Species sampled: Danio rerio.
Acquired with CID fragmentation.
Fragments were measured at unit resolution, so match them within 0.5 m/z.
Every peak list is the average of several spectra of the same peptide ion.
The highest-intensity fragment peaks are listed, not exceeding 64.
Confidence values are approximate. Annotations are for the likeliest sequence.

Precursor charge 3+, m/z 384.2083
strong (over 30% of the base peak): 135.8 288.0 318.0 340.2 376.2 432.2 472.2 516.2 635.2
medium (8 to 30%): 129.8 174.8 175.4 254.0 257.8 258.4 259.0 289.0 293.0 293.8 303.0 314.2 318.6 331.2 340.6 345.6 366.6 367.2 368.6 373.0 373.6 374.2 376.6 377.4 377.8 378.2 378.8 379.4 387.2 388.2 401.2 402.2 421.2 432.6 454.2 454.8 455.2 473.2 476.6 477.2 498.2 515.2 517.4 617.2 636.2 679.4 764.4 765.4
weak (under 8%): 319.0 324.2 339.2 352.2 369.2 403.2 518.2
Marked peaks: 288.0 = y2, 387.2 = y3, 516.2 = y4, 679.4 = y5, 340.2 = y5++, 376.2 = y6++, 476.6 = y8++, 314.2 = b3, 401.2 = b4, 472.2 = b5, 635.2 = b6, 318.0 = b6++, 764.4 = b7, 432.2 = b8++, 369.2 = y3-H2O, 498.2 = y4-H2O, 135.8 = immonium Y, 473.2 = b5 isotope, 636.2 = b6 isotope, 765.4 = b7 isotope
Best match: VVDSAYEVIR - very strong, 99%
Modifications: none
Chemical formula: C51H83N13O17
Share of listed intensity explained: 51%